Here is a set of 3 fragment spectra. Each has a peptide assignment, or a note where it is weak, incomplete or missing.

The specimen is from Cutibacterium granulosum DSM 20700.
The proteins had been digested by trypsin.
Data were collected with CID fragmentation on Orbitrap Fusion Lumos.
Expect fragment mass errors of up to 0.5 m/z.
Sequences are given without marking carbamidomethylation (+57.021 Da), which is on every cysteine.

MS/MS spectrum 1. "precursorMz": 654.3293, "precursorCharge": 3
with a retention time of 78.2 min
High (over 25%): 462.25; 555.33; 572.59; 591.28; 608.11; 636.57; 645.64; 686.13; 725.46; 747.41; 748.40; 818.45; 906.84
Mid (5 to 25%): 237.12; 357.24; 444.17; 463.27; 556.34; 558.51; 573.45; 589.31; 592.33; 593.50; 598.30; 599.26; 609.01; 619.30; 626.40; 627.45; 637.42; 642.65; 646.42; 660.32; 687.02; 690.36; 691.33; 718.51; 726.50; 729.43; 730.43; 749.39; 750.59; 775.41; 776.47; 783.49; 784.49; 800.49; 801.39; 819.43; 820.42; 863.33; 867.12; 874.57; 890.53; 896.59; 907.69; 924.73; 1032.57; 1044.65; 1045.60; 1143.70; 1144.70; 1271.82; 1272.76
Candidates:
* VLDGAVAVFDGVAGVEPQSM - confident, 99%
Fragment assignments:
  237.12 y(2)
  462.25 y(4)
  591.28 y(5)
  690.36 y(6)
  747.41 y(7)
  818.45 y(8)
  555.33 b(6)
  626.40 b(7)
  725.46 b(8)
  1044.65 b(11)
  1143.70 b(12)
  572.59 b(12)^2
  608.11 b(13)^2
  1271.82 b(14)
  636.57 b(14)^2
  686.13 b(15)^2
  750.59 b(16)^2
  863.33 b(18)^2
  906.84 b(19)^2
  444.17 y(4)-H2O
  729.43 y(7)-H2O
  800.49 y(8)-H2O
  357.24 a(4)
  463.27 y(4)+i
  556.34 b(6)+i
  592.33 y(5)+i
  627.45 b(7)+i
  691.33 y(6)+i
  726.50 b(8)+i
  748.40 y(7)+i
  819.43 y(8)+i
  1045.60 b(11)+i
  1144.70 b(12)+i
  1272.76 b(14)+i

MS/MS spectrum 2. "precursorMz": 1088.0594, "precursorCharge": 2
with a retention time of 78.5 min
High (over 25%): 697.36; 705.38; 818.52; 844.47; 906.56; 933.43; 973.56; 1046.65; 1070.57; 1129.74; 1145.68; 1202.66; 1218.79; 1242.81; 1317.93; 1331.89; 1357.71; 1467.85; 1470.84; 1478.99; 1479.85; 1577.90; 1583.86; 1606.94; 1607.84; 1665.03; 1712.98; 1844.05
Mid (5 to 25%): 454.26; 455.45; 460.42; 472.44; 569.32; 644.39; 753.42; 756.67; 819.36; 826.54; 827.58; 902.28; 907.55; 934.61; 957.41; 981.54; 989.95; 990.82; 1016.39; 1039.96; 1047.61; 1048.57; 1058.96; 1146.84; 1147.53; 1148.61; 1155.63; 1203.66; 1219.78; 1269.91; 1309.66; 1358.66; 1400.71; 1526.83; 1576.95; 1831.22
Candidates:
* PVGAEDKFEGVIDLIEMNAK - confident, 99%
Fragment assignments:
  705.38 y(6)
  818.52 y(7)
  933.43 y(8)
  1046.65 y(9)
  1145.68 y(10)
  1202.66 y(11)
  1331.89 y(12)
  1478.99 y(13)
  1606.94 y(14)
  454.26 b(5)
  569.32 b(6)
  697.36 b(7)
  844.47 b(8)
  973.56 b(9)
  1129.74 b(11)
  1242.81 b(12)
  1357.71 b(13)
  1470.84 b(14)
  1583.86 b(15)
  1712.98 b(16)
  1844.05 b(17)
  826.54 b(8)-H2O
  819.36 y(7)+i
  934.61 y(8)+i
  1047.61 y(9)+i
  1146.84 y(10)+i
  1203.66 y(11)+i
  1358.66 b(13)+i
  1479.85 y(13)+i
  1607.84 y(14)+i

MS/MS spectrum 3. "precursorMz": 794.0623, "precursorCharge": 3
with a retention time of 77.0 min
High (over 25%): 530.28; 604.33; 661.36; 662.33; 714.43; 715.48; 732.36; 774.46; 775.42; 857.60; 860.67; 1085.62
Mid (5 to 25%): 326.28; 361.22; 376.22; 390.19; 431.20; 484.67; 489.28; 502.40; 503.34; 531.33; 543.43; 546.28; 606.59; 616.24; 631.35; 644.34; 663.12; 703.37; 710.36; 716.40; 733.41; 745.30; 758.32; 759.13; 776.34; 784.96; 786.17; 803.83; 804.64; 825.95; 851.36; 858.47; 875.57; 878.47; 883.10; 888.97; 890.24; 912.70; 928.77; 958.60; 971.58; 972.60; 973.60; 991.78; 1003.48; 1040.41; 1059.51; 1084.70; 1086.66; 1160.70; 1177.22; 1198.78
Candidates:
* MAVEVTTPEDYLGTVIGDLNSR - tentative, 50%
* MAVEVTTPEDYLGTVIGDINSR - tentative, 50%
Fragment assignments, assuming the first:
  376.22 y(3)
  489.28 y(4)
  604.33 y(5)
  661.36 y(6)
  774.46 y(7)
  875.57 y(16)^2
  431.20 b(4)
  530.28 b(5)
  631.35 b(6)
  732.36 b(7)
  958.60 b(9)
  803.83 b(15)^2
  860.67 b(16)^2
  888.97 b(17)^2
  1003.48 b(19)^2
  644.34 y(6)-NH3
  714.43 b(7)-H2O
  851.36 b(16)-H2O^2
  531.33 b(5)+i
  662.33 y(6)+i
  733.41 b(7)+i
  775.42 y(7)+i